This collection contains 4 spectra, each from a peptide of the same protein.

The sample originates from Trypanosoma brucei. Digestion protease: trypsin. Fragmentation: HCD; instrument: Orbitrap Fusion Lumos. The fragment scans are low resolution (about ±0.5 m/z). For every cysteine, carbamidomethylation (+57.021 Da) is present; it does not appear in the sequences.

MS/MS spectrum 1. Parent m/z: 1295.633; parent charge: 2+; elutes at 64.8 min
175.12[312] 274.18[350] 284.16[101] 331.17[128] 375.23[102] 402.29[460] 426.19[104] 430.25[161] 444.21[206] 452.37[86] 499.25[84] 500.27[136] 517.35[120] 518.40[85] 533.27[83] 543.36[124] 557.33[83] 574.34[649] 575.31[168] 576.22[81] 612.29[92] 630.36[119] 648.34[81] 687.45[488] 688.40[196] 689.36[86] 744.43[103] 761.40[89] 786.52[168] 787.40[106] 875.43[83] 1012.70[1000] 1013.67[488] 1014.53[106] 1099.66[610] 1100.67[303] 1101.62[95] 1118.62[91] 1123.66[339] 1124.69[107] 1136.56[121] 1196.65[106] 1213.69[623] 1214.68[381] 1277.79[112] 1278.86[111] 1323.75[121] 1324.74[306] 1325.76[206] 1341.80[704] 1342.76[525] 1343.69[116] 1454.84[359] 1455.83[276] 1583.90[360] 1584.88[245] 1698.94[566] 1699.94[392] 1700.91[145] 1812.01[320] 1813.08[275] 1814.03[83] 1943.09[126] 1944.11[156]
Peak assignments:
175.12 → y1+
402.29 → y3+
517.35 → y4+
574.34 → y5+
687.45 → y6+
786.52 → y7+
1012.70 → y9+
1099.66 → y10+
1213.69 → y11+
1341.80 → y12+
1454.84 → y13+
1583.90 → y14+
1698.94 → y15+
1812.01 → y16+
1943.09 → y17+
375.23 → b3+
648.34 → b6+
1136.56 → b10+
499.25 → y4-H2O+
500.27 → y4-NH3+
557.33 → y5-NH3+
1196.65 → y11-NH3+
1323.75 → y12-H2O+
1324.74 → y12-NH3+
444.21 → b4-H2O+
543.36 → b5-H2O+
630.36 → b6-H2O+
761.40 → b7-H2O+
875.43 → b8-NH3+
1118.62 → b10-H2O+
533.27 → a5+
274.18 → b2+ or y2+
575.31 → y5+ iso1
688.40 → y6+ iso1
787.40 → y7+ iso1
1013.67 → y9+ iso1
1100.67 → y10+ iso1
1214.68 → y11+ iso1
1325.76 → y12-NH3+ iso1
1342.76 → y12+ iso1
1455.83 → y13+ iso1
1584.88 → y14+ iso1
1699.94 → y15+ iso1
1813.08 → y16+ iso1
1944.11 → y17+ iso1
Putative peptide: LCTSVSMLDEIQNSPEVLGDQVR (confidence 99%)

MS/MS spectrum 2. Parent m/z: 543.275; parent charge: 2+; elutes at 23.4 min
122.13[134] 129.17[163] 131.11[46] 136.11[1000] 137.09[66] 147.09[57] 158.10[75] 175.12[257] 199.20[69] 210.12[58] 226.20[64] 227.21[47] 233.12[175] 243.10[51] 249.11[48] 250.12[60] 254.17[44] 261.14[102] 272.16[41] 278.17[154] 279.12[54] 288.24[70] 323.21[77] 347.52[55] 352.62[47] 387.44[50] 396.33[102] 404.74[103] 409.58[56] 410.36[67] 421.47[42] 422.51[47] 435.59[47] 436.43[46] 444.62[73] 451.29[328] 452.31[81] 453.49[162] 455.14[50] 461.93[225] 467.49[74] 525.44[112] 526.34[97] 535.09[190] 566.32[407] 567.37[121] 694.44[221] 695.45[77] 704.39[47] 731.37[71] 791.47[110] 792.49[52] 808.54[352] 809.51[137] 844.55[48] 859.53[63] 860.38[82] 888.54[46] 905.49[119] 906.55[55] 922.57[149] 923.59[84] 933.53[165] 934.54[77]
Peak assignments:
175.12 → y1+
288.24 → y2+
451.29 → y3+
566.32 → y4+
694.44 → y5+
808.54 → y6+
404.74 → y6++
922.57 → y7+
461.93 → y7++
278.17 → b2+
158.10 → y1-NH3+
791.47 → y6-NH3+
905.49 → y7-NH3+
261.14 → b2-NH3+
250.12 → a2+
452.31 → y3+ iso1
567.37 → y4+ iso1
695.45 → y5+ iso1
792.49 → y6-NH3+ iso1
809.51 → y6+ iso1
906.55 → y7-NH3+ iso1
923.59 → y7+ iso1
Putative peptide: YNNKDYIR (confidence 99%)

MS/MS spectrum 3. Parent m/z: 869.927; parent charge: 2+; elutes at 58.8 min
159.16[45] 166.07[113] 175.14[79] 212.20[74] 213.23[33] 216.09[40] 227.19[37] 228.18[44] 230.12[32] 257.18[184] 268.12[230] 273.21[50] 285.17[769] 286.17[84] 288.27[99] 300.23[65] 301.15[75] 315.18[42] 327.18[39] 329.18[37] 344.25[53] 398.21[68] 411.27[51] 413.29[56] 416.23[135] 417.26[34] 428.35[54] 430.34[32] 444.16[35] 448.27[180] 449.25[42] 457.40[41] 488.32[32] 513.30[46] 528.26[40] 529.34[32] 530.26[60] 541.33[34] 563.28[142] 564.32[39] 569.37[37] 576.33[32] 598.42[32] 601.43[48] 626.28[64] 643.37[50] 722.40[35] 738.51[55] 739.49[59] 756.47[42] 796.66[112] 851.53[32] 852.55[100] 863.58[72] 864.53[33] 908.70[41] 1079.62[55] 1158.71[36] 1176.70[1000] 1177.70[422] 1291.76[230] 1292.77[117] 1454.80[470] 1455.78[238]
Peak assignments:
175.14 → y1+
288.27 → y2+
488.32 → y4+
601.43 → y5+
863.58 → y7+
1079.62 → y9+
1176.70 → y10+
1291.76 → y11+
1454.80 → y12+
796.66 → y13++
285.17 → b2+
448.27 → b3+
563.28 → b4+
1158.71 → y10-H2O+
268.12 → b2-NH3+
430.34 → b3-H2O+
257.18 → a2+
449.25 → b3+ iso1
564.32 → b4+ iso1
864.53 → y7+ iso1
1177.70 → y10+ iso1
1292.77 → y11+ iso1
1455.78 → y12+ iso1
Putative peptide: FHYDPSEYVLAELR (confidence 99%)

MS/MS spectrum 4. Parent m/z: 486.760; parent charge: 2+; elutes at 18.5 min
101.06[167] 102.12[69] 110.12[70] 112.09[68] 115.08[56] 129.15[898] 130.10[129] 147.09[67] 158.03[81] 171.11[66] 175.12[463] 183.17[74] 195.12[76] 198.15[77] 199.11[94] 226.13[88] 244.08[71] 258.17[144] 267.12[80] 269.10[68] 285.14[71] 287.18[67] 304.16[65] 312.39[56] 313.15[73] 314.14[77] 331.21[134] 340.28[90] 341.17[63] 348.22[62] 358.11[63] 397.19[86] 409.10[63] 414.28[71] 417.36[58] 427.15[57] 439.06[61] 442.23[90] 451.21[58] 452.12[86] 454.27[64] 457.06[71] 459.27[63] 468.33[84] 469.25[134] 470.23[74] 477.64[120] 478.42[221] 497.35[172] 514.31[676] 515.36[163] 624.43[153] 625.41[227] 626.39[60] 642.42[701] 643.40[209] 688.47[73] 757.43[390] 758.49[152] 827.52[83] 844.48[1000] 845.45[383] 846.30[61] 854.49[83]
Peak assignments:
175.12 → y1+
304.16 → y2+
417.36 → y3+
514.31 → y4+
642.42 → y5+
757.43 → y6+
844.48 → y7+
331.21 → b3+
459.27 → b4+
287.18 → y2-NH3+
497.35 → y4-NH3+
624.43 → y5-H2O+
625.41 → y5-NH3+
827.52 → y7-NH3+
198.15 → b2-H2O+
199.11 → b2-NH3+
313.15 → b3-H2O+
314.14 → b3-NH3+
442.23 → b4-NH3+
101.06 → a1+
477.64 → prec-H2O++
515.36 → y4+ iso1
626.39 → y5-NH3+ iso1
643.40 → y5+ iso1
758.49 → y6+ iso1
845.45 → y7+ iso1
Putative peptide: KSDQPIER (confidence 99%)

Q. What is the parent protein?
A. Paraflagellar rod component (Tb08.29O9.260, Q580G8).

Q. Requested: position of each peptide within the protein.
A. LCTSVSMLDEIQNSPEVLGDQVR (169-191), FHYDPSEYVLAELR (250-263), KSDQPIER (264-271), YNNKDYIR (748-755).

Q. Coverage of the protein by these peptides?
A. Of the 778 residues in the protein, the peptides cover 53, or 7%.